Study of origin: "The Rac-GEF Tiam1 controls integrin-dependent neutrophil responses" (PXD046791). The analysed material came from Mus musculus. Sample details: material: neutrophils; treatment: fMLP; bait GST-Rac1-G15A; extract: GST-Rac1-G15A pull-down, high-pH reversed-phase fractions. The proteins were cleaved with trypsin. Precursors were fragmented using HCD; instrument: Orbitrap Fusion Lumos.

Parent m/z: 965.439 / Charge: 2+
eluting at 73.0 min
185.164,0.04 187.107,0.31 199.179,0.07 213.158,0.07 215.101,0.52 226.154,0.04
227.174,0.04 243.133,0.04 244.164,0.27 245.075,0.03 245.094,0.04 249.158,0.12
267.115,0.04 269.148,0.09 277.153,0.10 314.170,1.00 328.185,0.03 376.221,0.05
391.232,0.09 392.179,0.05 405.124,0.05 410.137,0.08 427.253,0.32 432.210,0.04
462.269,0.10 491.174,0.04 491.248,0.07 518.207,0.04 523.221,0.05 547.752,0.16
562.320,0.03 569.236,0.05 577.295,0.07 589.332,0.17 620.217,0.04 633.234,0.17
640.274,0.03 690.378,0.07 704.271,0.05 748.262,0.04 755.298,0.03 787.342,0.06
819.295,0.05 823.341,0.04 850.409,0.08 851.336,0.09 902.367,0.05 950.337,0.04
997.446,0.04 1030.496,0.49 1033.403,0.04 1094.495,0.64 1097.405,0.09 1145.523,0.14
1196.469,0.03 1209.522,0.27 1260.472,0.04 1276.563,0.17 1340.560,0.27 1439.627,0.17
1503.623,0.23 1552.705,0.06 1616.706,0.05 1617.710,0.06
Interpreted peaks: {"internal VL-CO": 185.164, "a2": 187.107, "internal VL": 213.158, "b2": 215.101, "y2-H2O": 226.154, "y2": 244.164, "internal PM[Oxidation]": 245.094, "internal LY-CO": 249.158, "internal LY": 277.153, "b3": 314.170, "internal VLY": 376.221, "y3": 391.232, "internal PM[Oxidation]C[Carbamidomethyl]": 405.124, "internal YMD": 410.137, "b4": 427.253, "y4": 462.269, "internal PM[Oxidation]C[Carbamidomethyl]L": 518.207, "internal LYMD": 523.221, "y9(2+)": 547.752, "y5": 577.295, "internal PM[Oxidation]C[Carbamidomethyl]LD": 633.234, "y6": 690.378, "internal PM[Oxidation]C[Carbamidomethyl]LDA": 704.271, "y7": 850.409, "y8": 997.446, "y9-CH4SO": 1030.496, "y9": 1094.495, "y10-CH4SO": 1145.523, "y10": 1209.522, "y11-CH4SO": 1276.563, "y11": 1340.560, "y12-CH4SO": 1439.627, "y12": 1503.623, "y13-CH4SO": 1552.705, "y13": 1616.706, "y13+i": 1617.710}
Proposed sequence: DVVLYMDPM[Oxidation]C[Carbamidomethyl]LDAFPK
Chance of being right: 0.99
Chemical formula: C86H132N18O26S3; Share of listed intensity explained: 82%; Bonds covered: 13 of 15; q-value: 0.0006; Order not shown by the fragments: D1-V2, P15-K16